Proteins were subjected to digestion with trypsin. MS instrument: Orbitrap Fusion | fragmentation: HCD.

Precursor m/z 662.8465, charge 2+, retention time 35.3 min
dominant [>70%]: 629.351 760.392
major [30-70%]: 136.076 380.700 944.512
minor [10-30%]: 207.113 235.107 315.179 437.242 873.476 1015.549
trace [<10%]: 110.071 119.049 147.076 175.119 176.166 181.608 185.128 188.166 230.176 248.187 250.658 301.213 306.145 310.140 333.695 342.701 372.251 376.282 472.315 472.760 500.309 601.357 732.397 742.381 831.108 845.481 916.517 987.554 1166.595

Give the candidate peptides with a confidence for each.
  [TMT6plex]-AAQEMLAAYAG (0.99)

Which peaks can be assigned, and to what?
- y2, 147.076
- y3, 310.140
- b1, 301.213
- b2, 372.251
- b3, 500.309
- b4, 629.351
- b5, 760.392
- b6, 873.476
- b7, 944.512
- b8, 1015.549
- b5-H2O, 742.381
- a3, 472.315
- a4, 601.357
- a5, 732.397
- a6, 845.481
- a7, 916.517
- a8, 987.554
- int. LA, 185.128
- int. AY-CO, 207.113
- int. AY, 235.107
- int. AAY, 306.145
- imm Y, 136.076

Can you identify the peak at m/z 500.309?
Ion: b3. m/z: 500.309. Corresponds to the first 3 residues (AAQ), charge 1+.

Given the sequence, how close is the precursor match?
The calculated value is m/z 662.8421, and the resulting error is +6.7 ppm.